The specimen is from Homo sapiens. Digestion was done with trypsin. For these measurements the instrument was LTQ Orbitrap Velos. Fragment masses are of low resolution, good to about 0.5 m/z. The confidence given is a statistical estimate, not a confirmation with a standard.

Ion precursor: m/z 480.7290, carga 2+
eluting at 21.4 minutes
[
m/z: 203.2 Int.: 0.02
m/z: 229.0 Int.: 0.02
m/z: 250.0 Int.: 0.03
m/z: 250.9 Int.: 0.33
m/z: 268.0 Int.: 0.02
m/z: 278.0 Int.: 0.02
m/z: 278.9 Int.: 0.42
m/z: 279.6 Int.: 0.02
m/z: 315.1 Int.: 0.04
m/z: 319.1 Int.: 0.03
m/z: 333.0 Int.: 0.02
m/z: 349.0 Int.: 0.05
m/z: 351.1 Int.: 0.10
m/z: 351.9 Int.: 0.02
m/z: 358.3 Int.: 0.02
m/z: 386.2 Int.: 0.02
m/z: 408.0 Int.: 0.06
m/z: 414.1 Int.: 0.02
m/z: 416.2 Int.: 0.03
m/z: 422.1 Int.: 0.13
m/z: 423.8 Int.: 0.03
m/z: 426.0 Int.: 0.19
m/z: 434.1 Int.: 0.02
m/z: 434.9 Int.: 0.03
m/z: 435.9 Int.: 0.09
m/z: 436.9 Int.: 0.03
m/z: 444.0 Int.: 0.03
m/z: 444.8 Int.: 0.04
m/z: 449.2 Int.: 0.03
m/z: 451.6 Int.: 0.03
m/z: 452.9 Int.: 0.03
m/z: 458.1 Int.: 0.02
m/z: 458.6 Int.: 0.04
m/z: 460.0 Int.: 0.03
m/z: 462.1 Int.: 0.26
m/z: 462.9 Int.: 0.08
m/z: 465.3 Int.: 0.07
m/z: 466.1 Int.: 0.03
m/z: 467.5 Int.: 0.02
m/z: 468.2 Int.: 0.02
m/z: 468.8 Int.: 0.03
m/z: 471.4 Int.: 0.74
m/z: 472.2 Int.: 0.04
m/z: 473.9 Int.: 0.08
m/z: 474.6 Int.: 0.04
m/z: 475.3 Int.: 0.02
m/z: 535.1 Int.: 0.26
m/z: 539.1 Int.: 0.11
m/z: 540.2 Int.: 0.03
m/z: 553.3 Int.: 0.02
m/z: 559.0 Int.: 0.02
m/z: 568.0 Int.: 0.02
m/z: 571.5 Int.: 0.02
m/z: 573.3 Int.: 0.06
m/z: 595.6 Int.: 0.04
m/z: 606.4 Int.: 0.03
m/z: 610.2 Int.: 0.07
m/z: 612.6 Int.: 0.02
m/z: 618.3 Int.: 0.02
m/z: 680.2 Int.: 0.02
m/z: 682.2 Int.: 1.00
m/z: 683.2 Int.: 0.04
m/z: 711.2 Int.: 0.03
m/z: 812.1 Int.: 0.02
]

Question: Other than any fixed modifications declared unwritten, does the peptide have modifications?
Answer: No, there is none to report.

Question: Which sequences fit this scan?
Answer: DYFIATCK (confident, 98%)

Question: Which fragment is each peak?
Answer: 250.0 is y2; 250.9 is a2; 278.9 is b2; 333.0 is y3-H2O; 351.1 is y3; 408.0 is b3-H2O; 422.1 is y4; 426.0 is b3; 471.4 is precursor-H2O²⁺; 535.1 is y5; 539.1 is b4; 540.2 is b4 M+1; 610.2 is b5; 682.2 is y6; 683.2 is y6 M+1; 711.2 is b6

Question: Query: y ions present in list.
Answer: y2, y3, y4, y5 and y6.